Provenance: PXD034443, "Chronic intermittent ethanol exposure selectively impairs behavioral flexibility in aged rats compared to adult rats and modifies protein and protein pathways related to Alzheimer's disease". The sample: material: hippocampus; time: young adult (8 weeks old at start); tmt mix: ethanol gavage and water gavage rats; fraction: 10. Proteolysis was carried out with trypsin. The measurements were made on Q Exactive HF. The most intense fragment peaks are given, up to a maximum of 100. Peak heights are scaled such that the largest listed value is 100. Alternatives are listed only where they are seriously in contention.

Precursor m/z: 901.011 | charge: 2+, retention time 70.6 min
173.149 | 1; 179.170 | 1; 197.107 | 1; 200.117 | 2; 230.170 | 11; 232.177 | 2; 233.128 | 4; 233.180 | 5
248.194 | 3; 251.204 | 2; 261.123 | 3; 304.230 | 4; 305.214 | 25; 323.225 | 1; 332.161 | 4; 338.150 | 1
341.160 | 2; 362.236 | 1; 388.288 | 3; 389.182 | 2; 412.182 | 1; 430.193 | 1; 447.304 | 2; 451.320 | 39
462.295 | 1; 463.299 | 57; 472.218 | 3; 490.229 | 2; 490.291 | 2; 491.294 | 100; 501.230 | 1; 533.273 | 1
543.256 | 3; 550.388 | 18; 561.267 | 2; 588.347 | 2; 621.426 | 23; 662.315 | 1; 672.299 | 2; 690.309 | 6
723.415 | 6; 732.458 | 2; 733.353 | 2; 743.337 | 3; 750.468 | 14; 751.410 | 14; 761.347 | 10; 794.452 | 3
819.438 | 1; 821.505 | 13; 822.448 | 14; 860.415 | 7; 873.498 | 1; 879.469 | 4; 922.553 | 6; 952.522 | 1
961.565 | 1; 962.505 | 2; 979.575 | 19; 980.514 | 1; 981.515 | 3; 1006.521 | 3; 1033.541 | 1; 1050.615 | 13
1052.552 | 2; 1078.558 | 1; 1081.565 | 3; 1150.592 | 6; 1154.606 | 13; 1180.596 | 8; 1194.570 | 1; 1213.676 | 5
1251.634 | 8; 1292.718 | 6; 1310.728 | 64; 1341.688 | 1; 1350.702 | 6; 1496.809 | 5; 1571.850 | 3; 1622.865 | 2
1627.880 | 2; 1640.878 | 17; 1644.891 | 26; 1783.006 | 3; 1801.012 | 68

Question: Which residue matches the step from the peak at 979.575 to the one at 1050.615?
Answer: The gap equals 71.040 and corresponds to alanine (A), which has a residue mass of 71.037.

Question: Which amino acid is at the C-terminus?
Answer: Residue: lysine (K).

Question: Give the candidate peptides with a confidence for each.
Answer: [TMTpro]-WPYAGTAEAVK[TMTpro]
Est. probability: 99%
Also possible: none in contention

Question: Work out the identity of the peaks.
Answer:
b1: 491.294
prec: 1801.012
y10: 1310.728
a1: 463.299
y1: 451.320
cleaved tag: 305.214
y3: 621.426
y7: 979.575
y2: 550.388
b3: 751.410
y4: 750.468
b4: 822.448
y8: 1050.615
y5: 821.505
b8: 1180.596
b9: 1251.634
b10: 1350.702
y10-H2O: 1292.718
y6: 922.553
a3: 723.415
y9: 1213.676
b5: 879.469
int PY-CO: 233.128
int PYA: 332.161
int PY: 261.123
a4: 794.452
int PYAGTA: 561.267
b2: 588.347
y4-H2O: 732.458
int PYAG: 389.182
int PYAGT: 490.229
y7++: 490.291
b6-H2O: 962.505
y7-H2O: 961.565
b6: 980.514
a6: 952.522
b7-H2O: 1033.541

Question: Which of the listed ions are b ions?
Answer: b1, b2, b3, b4, b5, b6, b8, b9 and b10.